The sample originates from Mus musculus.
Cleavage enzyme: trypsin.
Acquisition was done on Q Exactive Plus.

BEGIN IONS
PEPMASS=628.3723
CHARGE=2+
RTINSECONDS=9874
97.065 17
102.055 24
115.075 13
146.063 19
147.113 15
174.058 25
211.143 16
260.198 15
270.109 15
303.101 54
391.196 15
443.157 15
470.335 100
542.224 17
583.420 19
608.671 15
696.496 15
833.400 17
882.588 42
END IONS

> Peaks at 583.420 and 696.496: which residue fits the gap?
The difference is 113.076, which corresponds to leucine or isoleucine (L/I), residue mass 113.084.

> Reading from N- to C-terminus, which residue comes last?
K = lysine.

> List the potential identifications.
  [Acetyl]-MEASVILPILK (99%)

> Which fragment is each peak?
147.113: y1, 260.198: y2, 470.335: y4, 583.420: y5, 696.496: y6, 882.588: y8, 174.058: b1, 303.101: b2, 443.157: b4-H2O, 542.224: b5-H2O, 146.063: a1, 211.143: internal LP, 102.055: imm. E

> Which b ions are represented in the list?
b1 and b2.

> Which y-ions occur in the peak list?
y1, y2, y4, y5, y6 and y8.